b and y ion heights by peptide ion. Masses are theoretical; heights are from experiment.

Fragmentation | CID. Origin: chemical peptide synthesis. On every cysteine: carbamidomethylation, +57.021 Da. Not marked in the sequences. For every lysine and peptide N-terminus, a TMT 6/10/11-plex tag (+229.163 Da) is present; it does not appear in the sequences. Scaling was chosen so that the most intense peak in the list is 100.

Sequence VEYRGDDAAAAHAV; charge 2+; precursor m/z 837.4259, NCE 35
743.37; 100 <b(12)++> | 778.89; 66 <b(13)++> | 1064.52; 40 <b(7)> | 674.84; 34 <b(11)++> | 1348.67; 27 <b(11)> | 949.49; 20 <b(6)> | 725.36; 19 <y(8)> | 610.33; 17 <y(7)> | 639.32; 14 <b(10)++> | 777.45; 11 <b(4)>
603.80; 8 <b(9)++> | 1206.60; 8 <b(9)> | 621.34; 7 <b(3)> | 326.18; 6 <y(3)> | 458.28; 6 <b(2)> | 1277.63; 6 <b(10)> | 532.76; 5 <b(7)++> | 1216.57; 5 <y(12)> | 468.26; 4 <y(5)> | 608.79; 4 <y(12)++>
673.31; 4 <y(13)++> | 397.22; 3 <y(4)> | 897.41; 3 <y(10)> | 1053.51; 3 <y(11)> | 305.67; 2 <y(7)++> | 420.70; 2 <y(9)++> | 1135.56; 2 <b(8)> | 1345.61; 2 <y(13)> | 539.29; 1 <y(6)>

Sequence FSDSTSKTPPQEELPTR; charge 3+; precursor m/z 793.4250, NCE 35
946.99; 100 <b(13)++> | 579.30; 86 <b(3)> | 1066.55; 85 <y(9)> | 900.49; 82 <y(14)++> | 656.86; 62 <b(8)++> | 486.30; 52 <y(4)> | 1003.53; 48 <b(14)++> | 606.34; 43 <b(7)++> | 882.46; 38 <b(12)++> | 615.35; 28 <y(5)>
1102.58; 26 <b(16)++> | 1001.52; 22 <y(16)++> | 969.50; 17 <y(8)> | 533.78; 16 <y(9)++> | 1312.71; 15 <b(8)> | 1167.60; 14 <y(10)> | 762.93; 11 <y(11)++> | 377.24; 10 <b(1)> | 373.22; 9 <y(3)> | 767.38; 8 <b(5)>
806.45; 8 <y(12)++> | 744.39; 7 <y(6)> | 666.33; 6 <b(4)> | 817.94; 6 <b(11)++> | 464.27; 5 <b(2)> | 485.25; 5 <y(8)++> | 705.39; 5 <b(9)++> | 856.97; 5 <y(13)++> | 872.45; 5 <y(7)> | 854.41; 3 <b(6)>
1211.67; 3 <b(7)> | 584.30; 2 <y(10)++> | 753.91; 2 <b(10)++> | 958.00; 2 <y(15)++> | 436.73; 1 <y(7)++>

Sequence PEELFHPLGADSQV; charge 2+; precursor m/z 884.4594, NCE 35
982.52; 100 <b(6)> | 718.37; 81 <b(11)++> | 786.40; 72 <y(8)> | 825.92; 54 <b(13)++> | 845.46; 48 <b(5)> | 660.86; 23 <b(10)++> | 761.89; 21 <b(12)++> | 625.34; 20 <b(9)++> | 1192.66; 14 <b(8)> | 698.39; 13 <b(4)>
596.83; 11 <b(8)++> | 585.31; 10 <b(3)> | 923.46; 7 <y(9)> | 456.27; 6 <b(2)> | 540.29; 5 <b(7)++> | 576.26; 3 <y(6)> | 689.35; 3 <y(7)> | 1070.53; 3 <y(10)> | 1183.61; 3 <y(11)> | 1079.57; 2 <b(7)>
1249.68; 2 <b(9)> | 1312.65; 2 <y(12)> | 1320.71; 2 <b(10)> | 1435.74; 1 <b(11)>

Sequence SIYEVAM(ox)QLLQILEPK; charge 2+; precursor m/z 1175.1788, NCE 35
473.33; 100 <y(2)> | 1877.03; 40 <b(14)> | 715.46; 24 <y(4)> | 722.39; 22 <b(4)> | 1393.76; 22 <b(10)> | 1634.90; 22 <b(12)> | 821.46; 20 <b(5)> | 892.50; 20 <b(6)> | 828.54; 19 <y(5)> | 1280.68; 19 <b(9)>
1521.82; 19 <b(11)> | 602.37; 18 <y(3)> | 1069.68; 16 <y(7)> | 956.60; 14 <y(6)> | 1747.99; 14 <b(13)> | 1457.86; 13 <y(10)> | 1039.53; 10 <b(7)> | 376.28; 9 <y(1)> | 1528.90; 8 <y(11)> | 593.35; 6 <b(3)>
1310.82; 6 <y(9)> | 430.29; 4 <b(2)> | 1627.97; 4 <y(12)> | 1017.08; 2 <y(15)++> | 1182.77; 2 <y(8)> | 1757.01; 2 <y(13)> | 1920.07; 2 <y(14)> | 591.89; 1 <y(8)++> | 879.01; 1 <y(13)++> | 960.54; 1 <y(14)++>

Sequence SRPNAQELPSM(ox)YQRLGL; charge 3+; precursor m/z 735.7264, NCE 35
506.77; 100 <b(7)++> | 563.31; 91 <b(8)++> | 1080.55; 49 <y(9)> | 1125.62; 29 <b(8)> | 492.25; 27 <y(8)++> | 540.78; 27 <y(9)++> | 1012.54; 20 <b(7)> | 442.25; 18 <b(6)++> | 655.36; 18 <b(10)++> | 611.84; 14 <b(9)++>
983.50; 11 <y(8)> | 749.43; 10 <y(6)> | 810.41; 9 <b(12)++> | 1193.63; 9 <y(10)> | 586.37; 7 <y(5)> | 458.31; 6 <y(4)> | 684.40; 6 <b(4)> | 866.94; 5 <y(15)++> | 473.30; 4 <b(2)> | 570.36; 4 <b(3)>
597.32; 4 <y(10)++> | 874.44; 4 <b(13)++> | 883.49; 4 <b(6)> | 896.47; 4 <y(7)> | 342.70; 3 <b(4)++> | 661.84; 3 <y(11)++> | 725.87; 3 <y(12)++> | 952.49; 3 <b(14)++> | 378.22; 2 <b(5)++> | 755.44; 2 <b(5)>
1009.03; 2 <b(15)++> | 1037.54; 2 <b(16)++> | 448.74; 1 <y(7)++> | 1322.68; 1 <y(11)>

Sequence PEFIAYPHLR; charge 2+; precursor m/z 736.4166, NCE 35
950.52; 100 <b(6)> | 787.46; 73 <b(5)> | 1016.57; 61 <y(8)> | 592.82; 50 <b(8)++> | 456.27; 46 <b(2)> | 603.33; 41 <b(3)> | 716.42; 40 <b(4)> | 756.42; 40 <y(6)> | 522.31; 37 <y(4)> | 869.50; 34 <y(7)>
685.38; 24 <y(5)> | 1297.71; 19 <b(9)> | 1184.63; 18 <b(8)> | 649.36; 12 <b(9)++> | 1145.61; 8 <y(9)> | 288.20; 4 <y(2)> | 1047.57; 3 <b(7)> | 425.26; 2 <y(3)>

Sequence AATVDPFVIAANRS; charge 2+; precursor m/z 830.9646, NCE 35
974.54; 100 <y(9)> | 687.39; 84 <b(5)> | 778.44; 8 <b(13)++> | 473.29; 6 <b(3)> | 572.36; 6 <b(4)> | 1089.57; 6 <y(10)> | 372.24; 5 <b(2)> | 301.21; 4 <b(1)> | 1030.58; 4 <b(8)> | 1289.68; 4 <y(12)>
1360.72; 4 <y(13)> | 931.51; 3 <b(7)> | 1143.66; 3 <b(9)> | 1188.64; 3 <y(11)> | 518.27; 2 <y(5)> | 631.35; 2 <y(6)> | 730.42; 2 <y(7)> | 1214.70; 1 <b(10)>

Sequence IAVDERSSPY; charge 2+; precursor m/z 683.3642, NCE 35
628.39; 100 <b(4)> | 738.34; 88 <y(6)> | 1023.47; 16 <y(9)> | 343.25; 9 <b(1)> | 609.30; 9 <y(5)> | 544.30; 8 <b(8)++> | 414.29; 7 <b(2)> | 513.36; 7 <b(3)> | 279.13; 6 <y(2)> | 757.43; 6 <b(5)>
457.27; 5 <b(6)++> | 592.83; 4 <b(9)++> | 853.37; 4 <y(7)> | 952.44; 4 <y(8)> | 500.78; 2 <b(7)++> | 512.24; 2 <y(9)++> | 1087.59; 1 <b(8)>

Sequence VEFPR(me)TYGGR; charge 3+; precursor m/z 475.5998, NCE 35
458.28; 100 <b(2)> | 484.26; 84 <y(8)++> | 605.35; 47 <b(3)> | 436.76; 44 <b(5)++> | 553.27; 40 <y(5)> | 625.84; 34 <b(9)++> | 452.23; 22 <y(4)> | 548.78; 18 <y(9)++> | 410.72; 14 <y(7)++> | 289.16; 13 <y(3)>
329.24; 10 <b(1)> | 597.33; 7 <b(8)++> | 175.12; 6 <y(1)> | 568.82; 4 <b(7)++> | 362.20; 3 <y(6)++> | 226.62; 1 <y(4)++> | 277.14; 1 <y(5)++> | 702.40; 1 <b(4)>

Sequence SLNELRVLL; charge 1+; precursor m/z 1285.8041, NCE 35
1154.71; 100 <b(8)> | 613.44; 81 <y(5)> | 942.56; 72 <b(6)> | 673.37; 49 <b(4)> | 1041.63; 36 <b(7)> | 786.46; 34 <b(5)> | 969.61; 15 <y(8)> | 544.33; 13 <b(3)> | 500.36; 9 <y(4)> | 856.53; 8 <y(7)>
742.48; 7 <y(6)> | 430.29; 6 <b(2)>

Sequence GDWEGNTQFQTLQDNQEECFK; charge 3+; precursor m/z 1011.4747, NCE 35
989.45; 100 <b(7)> | 376.28; 46 <y(1)> | 958.46; 46 <y(13)++> | 941.46; 35 <y(5)> | 812.42; 27 <y(4)> | 683.37; 24 <y(3)> | 1117.51; 24 <b(8)> | 1392.64; 24 <b(10)> | 888.40; 22 <b(6)> | 1264.58; 22 <b(9)>
820.89; 19 <y(11)++> | 1298.59; 19 <y(8)> | 1426.65; 16 <y(9)> | 717.34; 14 <b(4)> | 1183.56; 14 <y(7)> | 523.34; 11 <y(2)> | 713.83; 11 <y(9)++> | 774.36; 11 <b(5)> | 1073.01; 11 <y(15)++> | 1158.54; 11 <y(17)++>
1223.06; 11 <y(18)++> | 1493.69; 11 <b(11)> | 1606.77; 11 <b(12)> | 588.30; 8 <b(3)> | 770.37; 8 <y(10)++> | 884.92; 8 <y(12)++> | 1069.52; 8 <y(6)> | 1130.03; 8 <y(16)++> | 402.22; 5 <b(2)> | 592.28; 5 <y(7)++>
649.80; 5 <y(8)++> | 1022.49; 5 <y(14)++> | 1316.10; 5 <y(19)++> | 1373.62; 5 <y(20)++> | 471.23; 3 <y(5)++> | 535.26; 3 <y(6)++> | 1539.73; 3 <y(10)> | 1734.83; 3 <b(13)> | 1849.86; 3 <b(14)>

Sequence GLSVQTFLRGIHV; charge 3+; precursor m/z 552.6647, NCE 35
701.42; 100 <b(11)++> | 769.95; 18 <b(12)++> | 487.31; 12 <b(3)> | 644.88; 12 <b(10)++> | 535.81; 9 <y(9)++> | 586.38; 9 <b(4)> | 255.15; 5 <y(2)> | 616.37; 5 <b(9)++> | 694.44; 5 <y(6)> | 471.78; 4 <y(8)++>
714.43; 4 <b(5)> | 841.50; 4 <y(7)> | 942.55; 4 <y(8)> | 400.28; 2 <b(2)> | 421.26; 2 <y(7)++> | 425.25; 2 <y(4)> | 581.35; 2 <y(5)> | 815.48; 2 <b(6)>